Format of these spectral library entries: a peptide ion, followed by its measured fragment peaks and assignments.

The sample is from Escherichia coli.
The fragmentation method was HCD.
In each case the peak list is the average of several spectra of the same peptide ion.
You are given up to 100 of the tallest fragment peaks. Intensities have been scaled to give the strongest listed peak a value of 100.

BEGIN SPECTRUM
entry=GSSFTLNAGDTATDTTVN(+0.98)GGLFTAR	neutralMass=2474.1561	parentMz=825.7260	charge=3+
peak_mz;rel. int. %;annotation
171.076;2.1;
173.128;6.1;internal-TV-CO
175.119;11.3;y1
185.092;3.5;
186.087;3.7;internal-NA
187.144;3.3;internal-TL-CO
189.087;2.3;
196.072;2.0;
197.128;3.1;internal-TL-H2O
199.071;3.3;
201.123;3.2;internal-TV
207.113;3.1;internal-SF-CO
214.082;6.2;b3-H2O
215.139;3.9;internal-TL
230.077;3.6;internal-N(+0.98)GG
235.108;2.1;internal-SF
244.092;3.6;internal-AGD
246.156;4.1;y2
249.123;2.9;internal-FT
256.092;2.5;internal-GDT-H2O
270.108;2.7;
274.103;2.3;internal-GDT
282.108;4.0;
284.160;2.4;
290.146;2.3;
297.119;1.7;
299.172;1.8;internal-LNA
300.118;6.3;
313.114;2.0;
327.130;2.9;
330.178;1.9;y3-NH3
333.156;3.5;
336.155;2.0;internal-SFT
341.109;2.3;
347.204;7.3;y3
351.166;2.7;
358.135;4.4;internal-NAGD
361.150;3.8;b4-H2O
371.156;1.9;
383.156;2.4;
384.152;6.0;
401.170;2.8;
412.145;4.3;
429.172;6.9;
444.186;3.4;
454.193;1.8;
462.196;4.6;b5-H2O
468.251;2.9;y9 2+
480.209;4.3;b5
494.272;13.0;y4
502.299;2.2;
557.272;4.8;
561.216;1.7;
565.299;2.0;a6
575.283;7.8;b6-H2O
593.293;4.4;b6
607.357;4.1;y5
611.811;10.8;
614.241;2.1;
631.349;3.0;
632.254;2.3;
664.378;13.9;y6
672.302;2.7;
689.324;2.0;b7-H2O
707.336;2.1;b7
721.400;38.5;y7
727.291;2.4;
743.337;3.1;
744.435;3.1;
745.299;2.6;
746.293;3.1;
760.362;2.1;b8-H2O
762.348;2.0;
778.373;4.3;b8
816.338;2.0;
818.416;4.7;y8-H2O
819.405;5.9;y8-NH3
835.443;7.6;
836.426;100.0;y8
907.496;3.9;
912.368;2.4;
917.486;3.0;y9-H2O
935.495;38.1;y9
978.529;4.3;
1018.530;1.9;y10-H2O
1036.543;12.2;y10
1043.466;1.7;
1051.479;2.2;b11
1104.497;2.0;b12-H2O
1105.489;2.1;b12-NH3
1122.508;1.9;b12
1137.590;5.4;y11
1158.616;11.0;
1222.614;17.6;
1234.607;2.0;y12-H2O
1252.617;4.6;y12
1335.653;2.1;y13-H2O
1338.585;1.8;b14
1353.666;3.7;y13
1522.666;1.8;b16-H2O
END SPECTRUM
Posterior probability: 99%

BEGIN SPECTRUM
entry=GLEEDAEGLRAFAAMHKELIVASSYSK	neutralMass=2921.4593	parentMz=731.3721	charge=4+
peak_mz;rel. int. %;annotation
213.087;4.5;
215.139;6.9;
216.134;5.2;y2-H2O
231.097;5.1;internal-EE-CO
234.145;19.9;y2
241.082;9.8;internal-EE-H2O
259.092;7.9;internal-EE
266.161;5.4;internal-HK
300.156;22.4;b3
356.109;10.8;
397.209;8.4;y3
484.241;8.6;y4
542.302;6.2;
571.273;16.6;y5
606.819;4.6;
612.847;9.6;y11 2+
642.312;28.1;y6
681.377;15.1;y12 2+
699.852;7.5;
727.058;14.5;y20 3+
741.379;30.5;y7
764.375;16.3;
770.076;10.8;y21 3+
793.758;21.5;y22 3+
818.436;6.7;
819.889;7.7;
820.396;9.5;
821.412;8.7;
828.896;24.0;
832.099;35.3;y23 3+
854.464;21.6;y8
869.110;8.8;
869.443;17.1;
875.115;58.7;y24 3+
884.408;7.2;
885.433;9.2;
893.417;10.4;
893.931;15.5;
906.452;8.1;
912.128;22.7;
918.132;100.0;y25 3+
926.989;8.2;y17 2+
940.953;4.7;
941.456;7.6;
941.972;6.4;
949.959;8.1;
967.550;21.5;y9
991.514;6.1;
997.499;5.6;
1006.503;8.2;
1018.514;4.7;
1056.036;5.3;
1078.575;5.3;y10-H2O
1091.553;5.5;b20 2+
1096.591;42.4;y10
1133.543;6.2;
1224.688;20.7;y11
1260.599;8.1;
1262.588;9.4;
1361.743;5.1;y12
1391.632;14.0;
1528.690;5.0;
END SPECTRUM
Posterior probability: 99%

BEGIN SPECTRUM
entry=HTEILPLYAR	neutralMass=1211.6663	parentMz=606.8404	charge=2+
peak_mz;rel. int. %;annotation
84.045;5.1;imm(E-H2O)
84.081;14.1;
86.097;40.4;imm(L/I)
87.056;3.8;
88.040;3.9;
101.071;4.4;
102.055;3.6;imm(E)
104.053;2.0;
110.072;100.0;imm(H)
115.087;1.9;
120.081;18.5;
129.102;26.0;
130.086;6.9;
136.076;10.3;imm(Y)
138.066;3.5;
141.102;3.7;
143.118;4.4;
147.113;16.3;
156.077;2.2;
157.133;4.2;
158.092;2.3;y1-NH3
159.113;4.9;
166.098;5.6;
169.097;2.9;
171.113;2.6;
175.119;16.3;y1
183.149;2.2;
185.129;2.3;
185.165;8.5;
186.124;3.5;
187.108;2.7;
187.144;2.7;
191.118;5.1;
193.109;2.0;
194.092;2.3;
195.088;8.0;
197.128;2.3;
199.108;2.8;
199.180;2.2;
200.139;2.2;
201.123;3.0;
204.134;4.2;
211.119;5.8;a2
213.160;5.6;
215.139;2.3;
219.113;7.9;
221.104;3.0;b2-H2O
226.119;2.8;
227.102;2.5;
228.134;2.9;
231.096;3.3;internal-TE
239.114;26.6;b2
242.150;3.3;
242.186;2.0;
244.165;3.5;
246.156;2.0;y2
249.123;1.7;
256.166;1.8;
260.197;8.4;
276.133;2.3;
287.175;3.7;
290.150;3.5;
304.129;3.2;
306.120;5.5;
313.187;5.7;
317.218;17.0;
319.177;3.4;
324.130;2.3;
332.135;1.7;
344.184;2.4;internal-TEI
347.171;19.4;
350.146;2.2;b3-H2O
358.212;2.3;y6-NH3 2+
361.223;1.9;
368.156;4.8;b3
388.255;19.3;
389.216;2.2;
392.193;2.1;y3-NH3
415.234;3.7;
432.260;16.5;
453.246;2.2;a4
460.256;6.5;
463.231;2.1;b4-H2O
481.241;5.1;b4
535.325;3.4;
550.776;3.8;
571.324;2.5;
575.824;2.0;
576.318;3.4;b5-H2O
588.355;1.9;
594.325;2.9;b5
597.836;35.7;prec-H2O 2+
602.331;3.8;y5-NH3
619.356;20.3;y5
732.441;10.8;y6
845.524;11.6;y7
974.567;27.8;y8
1057.603;1.7;y9-H2O
1075.614;27.2;y9
1085.599;12.8;
END SPECTRUM
Posterior probability: 99%

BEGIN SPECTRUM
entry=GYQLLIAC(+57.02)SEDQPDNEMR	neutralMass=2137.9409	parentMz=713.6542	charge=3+
peak_mz;rel. int. %;annotation
159.092;9.2;
173.128;14.2;
175.119;21.3;y1
187.108;2.8;
187.144;9.2;
190.123;2.6;
193.097;26.0;a2
197.129;12.4;
199.180;15.2;
201.123;15.6;
215.049;4.6;
215.139;14.1;
216.097;5.5;
217.082;9.5;
221.092;13.3;b2
228.135;6.9;
232.075;13.3;
235.144;83.8;
238.118;4.4;
242.150;14.5;
246.156;14.2;
248.070;2.7;
263.139;19.3;
282.181;3.3;
292.129;3.4;
301.785;24.3;
306.160;14.7;y2
310.212;8.7;
319.106;2.7;internal-AC(+57.02)S
329.181;3.4;
332.108;3.8;internal-SED
332.160;10.9;
342.201;6.9;
349.151;38.4;b3
350.172;7.7;
355.233;3.7;internal-QLL
385.171;3.4;
414.271;22.3;
417.215;4.4;
435.201;3.7;y3
445.246;3.6;
462.234;25.6;b4
492.138;3.8;internal-C(+57.02)SED
530.298;7.2;
543.325;19.5;
547.323;3.9;a5
549.244;23.0;y4
563.178;3.8;
575.320;16.0;b5
582.254;6.1;
590.289;3.9;
656.408;10.0;
664.271;11.1;y5
677.320;10.4;
744.297;3.0;y6-NH3
761.325;100.0;y6
771.435;9.4;
781.828;4.6;
814.378;9.5;
842.472;17.4;
872.358;12.4;y7-NH3
889.382;13.6;y7
938.426;2.5;
970.532;17.4;
1000.442;18.1;
1004.407;16.6;y8
1098.589;4.0;
1133.452;3.5;y9
1160.473;15.4;
1220.484;14.0;y10
1346.555;6.5;
1380.511;3.4;y11
1451.550;3.4;y12
END SPECTRUM
Posterior probability: 99%